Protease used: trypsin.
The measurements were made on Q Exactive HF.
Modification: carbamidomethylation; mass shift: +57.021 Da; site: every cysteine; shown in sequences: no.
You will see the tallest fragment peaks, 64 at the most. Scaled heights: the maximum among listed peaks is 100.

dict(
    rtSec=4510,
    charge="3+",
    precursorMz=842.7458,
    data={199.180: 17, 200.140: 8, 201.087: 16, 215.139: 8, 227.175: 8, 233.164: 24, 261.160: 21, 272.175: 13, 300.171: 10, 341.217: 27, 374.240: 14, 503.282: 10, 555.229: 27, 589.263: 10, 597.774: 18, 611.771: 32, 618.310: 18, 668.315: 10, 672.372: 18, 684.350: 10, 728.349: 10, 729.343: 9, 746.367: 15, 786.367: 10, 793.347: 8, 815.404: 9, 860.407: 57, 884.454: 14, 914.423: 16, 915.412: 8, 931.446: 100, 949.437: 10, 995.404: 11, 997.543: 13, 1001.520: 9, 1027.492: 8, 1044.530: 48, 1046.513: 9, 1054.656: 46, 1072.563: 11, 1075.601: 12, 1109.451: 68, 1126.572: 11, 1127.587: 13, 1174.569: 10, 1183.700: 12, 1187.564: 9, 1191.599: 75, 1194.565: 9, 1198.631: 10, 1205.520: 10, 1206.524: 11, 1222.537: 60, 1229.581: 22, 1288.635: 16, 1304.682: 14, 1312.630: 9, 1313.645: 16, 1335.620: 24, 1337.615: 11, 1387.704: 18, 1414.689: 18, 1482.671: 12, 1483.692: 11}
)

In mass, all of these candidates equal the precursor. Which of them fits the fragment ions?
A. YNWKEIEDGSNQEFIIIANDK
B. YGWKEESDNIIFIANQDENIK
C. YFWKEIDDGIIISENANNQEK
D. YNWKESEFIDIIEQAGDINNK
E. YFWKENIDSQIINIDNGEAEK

B

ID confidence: very high
Assigned peaks:
374.24 → y3+
503.28 → y4+
618.31 → y5+
746.37 → y6+
860.41 → y7+
931.45 → y8+
1044.53 → y9+
1191.60 → y10+
1304.68 → y11+
793.35 → b6+
995.40 → b8+
1109.45 → b9+
555.23 → b9++
1222.54 → b10+
611.77 → b10++
1335.62 → b11+
668.32 → b11++
728.35 → y6-H2O+
729.34 → y6-NH3+
914.42 → y8-NH3+
1174.57 → y10-NH3+
815.40 → y14-NH3++
1205.52 → b10-NH3+
199.18 → internal-II-CO
227.18 → internal-II
233.16 → internal-IF-CO
261.16 → internal-IF
341.22 → internal-NII
1206.52 → b10-NH3+ isotope